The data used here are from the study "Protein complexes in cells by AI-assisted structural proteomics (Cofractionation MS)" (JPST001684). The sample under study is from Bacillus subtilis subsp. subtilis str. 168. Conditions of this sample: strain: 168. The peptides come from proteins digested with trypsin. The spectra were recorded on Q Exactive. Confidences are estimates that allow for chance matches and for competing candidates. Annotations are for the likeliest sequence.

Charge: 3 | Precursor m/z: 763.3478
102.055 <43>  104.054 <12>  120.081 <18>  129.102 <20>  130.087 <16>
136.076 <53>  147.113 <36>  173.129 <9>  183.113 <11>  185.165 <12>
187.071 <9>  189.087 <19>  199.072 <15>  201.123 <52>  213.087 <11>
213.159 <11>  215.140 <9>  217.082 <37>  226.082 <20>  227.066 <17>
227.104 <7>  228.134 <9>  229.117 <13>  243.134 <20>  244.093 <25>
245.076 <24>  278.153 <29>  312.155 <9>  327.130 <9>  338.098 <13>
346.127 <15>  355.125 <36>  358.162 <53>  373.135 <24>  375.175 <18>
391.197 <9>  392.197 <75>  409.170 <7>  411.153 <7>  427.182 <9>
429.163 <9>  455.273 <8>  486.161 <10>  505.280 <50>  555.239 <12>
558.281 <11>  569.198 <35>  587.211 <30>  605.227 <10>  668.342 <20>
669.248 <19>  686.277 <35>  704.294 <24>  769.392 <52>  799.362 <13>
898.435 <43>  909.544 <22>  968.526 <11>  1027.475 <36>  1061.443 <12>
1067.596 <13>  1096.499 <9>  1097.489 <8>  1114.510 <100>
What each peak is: 147.11: y1; 278.15: y2; 392.20: y3; 505.28: y4; 668.34: y5; 769.39: y6; 898.44: y7; 1027.48: y8; 1114.51: y9; 244.09: b2; 373.14: b3; 605.23: b5; 704.29: b6; 1061.44: b9; 129.10: y1-H2O; 130.09: y1-NH3; 375.18: y3-NH3; 1096.50: y9-H2O; 1097.49: y9-NH3; 226.08: b2-H2O; 227.07: b2-NH3; 355.13: b3-H2O; 486.16: b4-H2O; 587.21: b5-H2O; 686.28: b6-H2O; 799.36: b7-H2O; 102.06: a1; 173.13: int(TV-CO); 183.11: int(TV-H2O); 185.17: int(VL-CO); 189.09: int(SE-CO); 199.07: int(SE-H2O); 201.12: int(TV); 213.16: int(VL); 215.14: int(LE-CO); 217.08: int(SE); 228.13: int(LN); 229.12: int(DI); 243.13: int(LE); 245.08: int(ED); 346.13: int(SEE); 358.16: int(LED); 391.20: int(YLN); 104.05: M immonium; 136.08: Y immonium
Best match: ENEMTVLEDISEETYLNMK
Confidence: 0.99
Mods: none
Monoisotopic mass: 2287.0236 Da
Precursor error: -0.9 ppm
Explained intensity: 83%
Cleavages seen: 14 of 18
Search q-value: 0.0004
Source protein: Uncharacterized protein YkzT (ykzT, C0H406)
Position in protein: 9-27
Measured neutral mass: 2287.022 Da
Order not fixed by the main ion series: E1-N2, M4-T5, L7-D9